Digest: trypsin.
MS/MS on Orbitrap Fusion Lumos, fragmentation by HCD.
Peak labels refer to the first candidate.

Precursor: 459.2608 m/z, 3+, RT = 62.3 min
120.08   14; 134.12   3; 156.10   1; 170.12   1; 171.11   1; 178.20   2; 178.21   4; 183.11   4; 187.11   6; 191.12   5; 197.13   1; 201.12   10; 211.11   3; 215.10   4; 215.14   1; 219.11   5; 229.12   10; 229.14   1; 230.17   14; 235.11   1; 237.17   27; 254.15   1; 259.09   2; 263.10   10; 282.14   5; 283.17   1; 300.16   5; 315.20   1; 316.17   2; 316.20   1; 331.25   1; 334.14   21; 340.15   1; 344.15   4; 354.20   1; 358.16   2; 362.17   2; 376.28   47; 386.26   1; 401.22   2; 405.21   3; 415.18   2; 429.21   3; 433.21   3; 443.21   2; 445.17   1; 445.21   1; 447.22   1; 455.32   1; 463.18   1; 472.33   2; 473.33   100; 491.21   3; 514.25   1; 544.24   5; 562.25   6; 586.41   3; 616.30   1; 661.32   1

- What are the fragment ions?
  {"y1+ +K(tmt)": 376.28, "y2+ +P": 473.33, "y2++": 237.17, "y3+ +I": 586.41, "b2+ +EV": 229.12, "b3+ +A": 300.16, "b4+ +F": 447.22, "b5+ +D": 562.25, "b6+ +V": 661.32, "y2-H2O+": 455.32, "b2-H2O+": 211.11, "b3-H2O+": 282.14, "b4-H2O+": 429.21, "b5-H2O+": 544.24, "a2+": 201.12, "internal-VA": 171.11, "internal-DV-CO": 187.11, "internal-AF-CO": 191.12, "internal-DV": 215.10, "internal-AF": 219.11, "internal-FD-CO": 235.11, "internal-FD": 263.10, "internal-AFD": 334.14, "internal-DVE": 344.15, "internal-FDV": 362.17, "internal-VAFD": 433.21, "internal-FDVE": 491.21, "imm. F": 120.08, "tag ion": 230.17}

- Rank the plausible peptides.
  EVAFDVEIPK(tmt) (0.99)

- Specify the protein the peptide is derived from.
  Inter-alpha-trypsin inhibitor heavy chain H1 (Itih1, Q61702), residues 81 to 90.

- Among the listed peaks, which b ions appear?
  b2, b3, b4, b5 and b6.